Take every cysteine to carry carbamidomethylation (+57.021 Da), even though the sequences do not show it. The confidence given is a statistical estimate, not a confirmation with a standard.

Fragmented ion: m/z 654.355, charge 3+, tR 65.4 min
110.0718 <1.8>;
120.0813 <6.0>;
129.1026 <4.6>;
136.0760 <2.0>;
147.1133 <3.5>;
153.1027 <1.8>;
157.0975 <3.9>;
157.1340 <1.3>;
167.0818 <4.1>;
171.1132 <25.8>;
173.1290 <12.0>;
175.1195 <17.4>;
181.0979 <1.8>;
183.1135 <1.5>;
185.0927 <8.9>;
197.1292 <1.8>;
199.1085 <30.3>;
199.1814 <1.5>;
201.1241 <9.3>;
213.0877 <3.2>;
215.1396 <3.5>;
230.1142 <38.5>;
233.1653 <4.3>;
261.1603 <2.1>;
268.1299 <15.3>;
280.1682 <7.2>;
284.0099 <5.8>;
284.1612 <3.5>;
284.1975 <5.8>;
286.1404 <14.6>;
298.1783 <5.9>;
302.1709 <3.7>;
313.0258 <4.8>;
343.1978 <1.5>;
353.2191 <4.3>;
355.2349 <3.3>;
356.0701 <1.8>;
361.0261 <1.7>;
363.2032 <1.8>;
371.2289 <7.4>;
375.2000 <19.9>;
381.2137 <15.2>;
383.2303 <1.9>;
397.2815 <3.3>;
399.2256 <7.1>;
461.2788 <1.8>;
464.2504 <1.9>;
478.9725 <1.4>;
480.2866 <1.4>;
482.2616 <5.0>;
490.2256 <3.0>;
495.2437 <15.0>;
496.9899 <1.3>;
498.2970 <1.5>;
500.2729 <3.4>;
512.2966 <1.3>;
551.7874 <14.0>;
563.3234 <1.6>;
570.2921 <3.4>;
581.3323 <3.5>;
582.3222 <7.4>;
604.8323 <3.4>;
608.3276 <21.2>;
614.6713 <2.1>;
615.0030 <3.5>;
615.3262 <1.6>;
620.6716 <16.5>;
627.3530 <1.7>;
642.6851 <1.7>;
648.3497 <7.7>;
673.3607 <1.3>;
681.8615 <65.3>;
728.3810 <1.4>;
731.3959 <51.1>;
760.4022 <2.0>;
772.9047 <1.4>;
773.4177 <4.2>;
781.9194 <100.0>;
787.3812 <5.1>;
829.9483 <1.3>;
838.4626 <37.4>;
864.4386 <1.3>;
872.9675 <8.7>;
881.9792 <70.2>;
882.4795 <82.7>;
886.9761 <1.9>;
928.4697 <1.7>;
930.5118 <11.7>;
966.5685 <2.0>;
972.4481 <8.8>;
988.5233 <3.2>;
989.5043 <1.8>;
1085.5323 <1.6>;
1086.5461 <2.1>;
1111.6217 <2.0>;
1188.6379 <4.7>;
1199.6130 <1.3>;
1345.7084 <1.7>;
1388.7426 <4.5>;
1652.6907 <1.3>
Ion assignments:
- 781.92: y14++
- 882.48: y16++ isotope
- 881.98: y16++
- 681.86: y12++
- 731.40: y13++
- 838.46: y15++
- 199.11: b2+
- 171.11: a2+
- 608.33: y11++
- 375.20: y3+
- 175.12: y1+
- 620.67: y17+++
- 268.13: b3-H2O+
- 381.21: b4-H2O+
- 495.24: y9++
- 286.14: b3+
- 551.79: y10++
- 173.13: internal-SL-CO
- 930.51: y17++
- 201.12: internal-SL
- 185.09: internal-PS
- 972.45: y9-NH3+
- 872.97: y16-H2O++
- 648.35: precursor-H2O+++
- 371.23: a4+
- 280.17: internal-PSL-H2O
- 399.23: b4+
- 120.08: immonium F
- 298.18: internal-PSL
- 284.20: internal-LLG
- 482.26: b5-H2O+
- 233.17: internal-FL-CO
- 167.08: internal-PS-H2O
- 157.10: internal-PS-CO
- 302.17: internal-SLT
- 215.14: internal-LT
- 284.16: internal-SLT-H2O
- 581.33: b6-H2O+
- 500.27: b5+
- 490.23: y4+
- 261.16: internal-FL
- 197.13: internal-LT-H2O
- 181.10: b2-H2O+
- 461.28: internal-LTVF
- 1085.53: y10-NH3+
- 183.11: internal-SL-H2O
- 498.30: internal-PSLTV
- 829.95: y15-NH3++
Match: TPSLTVFLLGQSARDAER
Reliability: 99%
Formula: C85H141N25O28; Calculated mass: 1960.0378 Da; Share of listed intensity explained: 82%; Source protein: DNA-directed RNA polymerase II subunit RPB1 (POLR2A, P24928); Location: 1136-1153; Neutral mass: 1960.043 Da

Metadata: The origin of the sample is Homo sapiens. Proteins were cut into peptides with trypsin. Fragmentation technique: HCD.